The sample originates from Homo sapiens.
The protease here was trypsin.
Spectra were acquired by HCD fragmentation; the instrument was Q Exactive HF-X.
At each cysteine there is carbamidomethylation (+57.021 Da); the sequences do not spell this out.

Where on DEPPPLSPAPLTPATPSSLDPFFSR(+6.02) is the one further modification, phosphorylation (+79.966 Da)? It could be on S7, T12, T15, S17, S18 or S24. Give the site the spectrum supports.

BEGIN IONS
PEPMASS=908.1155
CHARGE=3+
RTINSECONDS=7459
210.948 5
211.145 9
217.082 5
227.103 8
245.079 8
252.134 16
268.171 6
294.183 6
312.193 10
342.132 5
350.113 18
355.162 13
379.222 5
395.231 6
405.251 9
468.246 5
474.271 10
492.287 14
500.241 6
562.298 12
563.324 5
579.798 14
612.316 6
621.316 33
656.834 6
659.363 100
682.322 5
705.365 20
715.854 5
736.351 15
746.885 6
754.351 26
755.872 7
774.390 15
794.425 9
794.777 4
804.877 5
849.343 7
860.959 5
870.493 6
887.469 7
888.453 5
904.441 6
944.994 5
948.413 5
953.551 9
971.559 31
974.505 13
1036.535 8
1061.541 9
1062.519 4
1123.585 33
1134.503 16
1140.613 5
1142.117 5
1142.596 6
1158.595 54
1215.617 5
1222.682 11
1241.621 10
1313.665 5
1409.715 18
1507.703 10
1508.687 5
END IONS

For y10++ at 579.798, y9 at 1061.541 and y10 at 1158.595, T15 gives a match and placement on S17 gives none. ion(s): y13++ at 754.351, b12 at 1215.617 and y13 at 1507.703 | fits: T15 | does not fit: T12. A modification at T15 accounts for y10++ at 579.798, y8 at 974.505 and y10 at 1158.595, whereas one at S18 does not. The location is T15: DEPPPLSPAPLTPAT(+79.97)PSSLDPFFSR(+6.02).

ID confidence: 99%
Peak identities: 211.145 [PL internal], 217.082 [a2], 227.103 [EP internal], 245.079 [b2], 268.171 [y2], 294.183 [PLT-H2O internal], 312.193 [PLT internal], 342.132 [b3], 350.113 [PAT(+79.97) internal], 395.231 [PPLS internal], 405.251 [PPPL internal], 563.324 [PPLSPA internal], 579.798 [y10++], 621.316 [y11-H3PO4++], 656.834 [y12-H3PO4++], 659.363 [y5], 705.365 [y13-H3PO4++], 736.351 [b7], 754.351 [y13++], 774.390 [y6], 804.877 [y14++], 860.959 [y16-H3PO4++], 887.469 [y7], 904.441 [b9], 944.994 [y18-H3PO4++], 974.505 [y8], 1061.541 [y9], 1142.117 [y22-H3PO4++], 1158.595 [y10], 1215.617 [b12], 1241.621 [y11-H3PO4], 1409.715 [y13-H3PO4], 1507.703 [y13]